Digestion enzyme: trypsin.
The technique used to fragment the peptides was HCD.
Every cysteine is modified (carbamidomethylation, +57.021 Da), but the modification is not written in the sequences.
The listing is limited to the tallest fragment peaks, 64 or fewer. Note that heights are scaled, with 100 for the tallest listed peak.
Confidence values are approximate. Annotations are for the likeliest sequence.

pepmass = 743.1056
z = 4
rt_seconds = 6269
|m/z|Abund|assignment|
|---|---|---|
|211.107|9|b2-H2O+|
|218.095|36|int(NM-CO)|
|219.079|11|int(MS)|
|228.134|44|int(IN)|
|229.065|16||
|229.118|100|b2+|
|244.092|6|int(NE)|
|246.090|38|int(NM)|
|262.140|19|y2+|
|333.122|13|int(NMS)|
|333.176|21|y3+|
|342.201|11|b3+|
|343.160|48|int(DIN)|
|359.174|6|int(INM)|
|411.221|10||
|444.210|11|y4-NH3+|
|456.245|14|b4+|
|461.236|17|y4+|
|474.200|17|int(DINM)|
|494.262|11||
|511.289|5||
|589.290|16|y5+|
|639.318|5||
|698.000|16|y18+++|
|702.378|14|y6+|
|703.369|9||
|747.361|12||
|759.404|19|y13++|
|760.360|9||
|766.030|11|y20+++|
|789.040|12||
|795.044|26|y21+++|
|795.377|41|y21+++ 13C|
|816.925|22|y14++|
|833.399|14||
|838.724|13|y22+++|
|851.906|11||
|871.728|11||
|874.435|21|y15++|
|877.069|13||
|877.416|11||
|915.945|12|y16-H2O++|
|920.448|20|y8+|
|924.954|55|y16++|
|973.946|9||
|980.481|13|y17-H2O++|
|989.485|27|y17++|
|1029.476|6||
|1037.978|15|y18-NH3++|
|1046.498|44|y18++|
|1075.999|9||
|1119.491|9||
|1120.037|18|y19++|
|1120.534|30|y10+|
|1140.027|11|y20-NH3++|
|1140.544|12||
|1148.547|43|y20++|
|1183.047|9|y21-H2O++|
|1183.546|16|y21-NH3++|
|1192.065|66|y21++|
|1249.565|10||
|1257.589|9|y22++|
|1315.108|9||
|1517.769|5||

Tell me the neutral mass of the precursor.
2968.393 Da, from (m/z − 1.00728) × 4.

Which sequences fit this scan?
IDINMSGFNETDDLKRAESMLQQADK - 0.99

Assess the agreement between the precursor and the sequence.
By calculation the m/z is 743.1049, which means an error of +0.9 ppm.

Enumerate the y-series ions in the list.
y2, y3, y4, y5, y6, y8, y10, y13, y14, y15, y16, y17, y18, y19, y20, y21 and y22.